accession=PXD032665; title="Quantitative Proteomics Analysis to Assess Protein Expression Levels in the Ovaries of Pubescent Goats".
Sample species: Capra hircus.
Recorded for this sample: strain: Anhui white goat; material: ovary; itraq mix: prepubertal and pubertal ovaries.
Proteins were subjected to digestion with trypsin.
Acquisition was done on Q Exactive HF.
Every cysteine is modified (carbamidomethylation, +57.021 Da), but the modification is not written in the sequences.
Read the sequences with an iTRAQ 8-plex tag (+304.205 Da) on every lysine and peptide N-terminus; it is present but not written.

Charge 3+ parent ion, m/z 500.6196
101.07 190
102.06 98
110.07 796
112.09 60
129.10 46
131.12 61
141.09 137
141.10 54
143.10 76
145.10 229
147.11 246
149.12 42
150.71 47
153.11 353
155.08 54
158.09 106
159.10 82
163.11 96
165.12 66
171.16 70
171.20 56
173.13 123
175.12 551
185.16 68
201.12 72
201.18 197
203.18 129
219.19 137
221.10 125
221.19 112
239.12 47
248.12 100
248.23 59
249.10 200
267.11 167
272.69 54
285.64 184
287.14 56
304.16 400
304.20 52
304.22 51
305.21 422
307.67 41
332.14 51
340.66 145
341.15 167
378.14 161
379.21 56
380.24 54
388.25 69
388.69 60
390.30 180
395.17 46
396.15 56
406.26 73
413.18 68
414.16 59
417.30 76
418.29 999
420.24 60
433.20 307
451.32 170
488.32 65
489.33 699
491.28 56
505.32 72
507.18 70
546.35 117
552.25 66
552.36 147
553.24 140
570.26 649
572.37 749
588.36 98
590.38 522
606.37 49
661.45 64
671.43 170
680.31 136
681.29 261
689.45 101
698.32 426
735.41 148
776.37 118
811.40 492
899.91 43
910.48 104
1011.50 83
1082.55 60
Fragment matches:
175.12 y1 +R
304.16 y2 +E
433.20 y3 +E
570.26 y4 +H
285.64 y4²⁺
698.32 y5 +Q
811.40 y6 +L
910.48 y7 +V
1011.50 y8 +T
1082.55 y9 +A
418.29 b1 +I
489.33 b2 +A
590.38 b3 +T
689.45 b4 +V
158.09 y1-NH3
287.14 y2-NH3
552.25 y4-H2O
553.24 y4-NH3
680.31 y5-H2O
681.29 y5-NH3
340.66 y5-H2O²⁺
341.15 y5-NH3²⁺
572.37 b3-H2O
671.43 b4-H2O
390.30 a1
661.45 a4
173.13 int TV-CO
201.12 int TV
239.12 int HE-CO
249.10 int HE-H2O
267.11 int HE
378.14 int HEE-H2O
379.21 int LQH
396.15 int HEE
101.07 imm. Q
102.06 imm. E
110.07 imm. H
112.09 imm. R-NH3
Candidate: IATVLQHEER
Assignment confidence: high, 99%
Formula: C58[13C]7H110N19[15N]O20 | Calculated mass: 1498.8410 Da | Bond coverage: 9 of 9 | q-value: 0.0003 | Protein match: GATOR complex protein NPRL3 (NPRL3, A0A452EG12) | Location: 149-158 | Species: Capra hircus | Observed mass: 1498.837 Da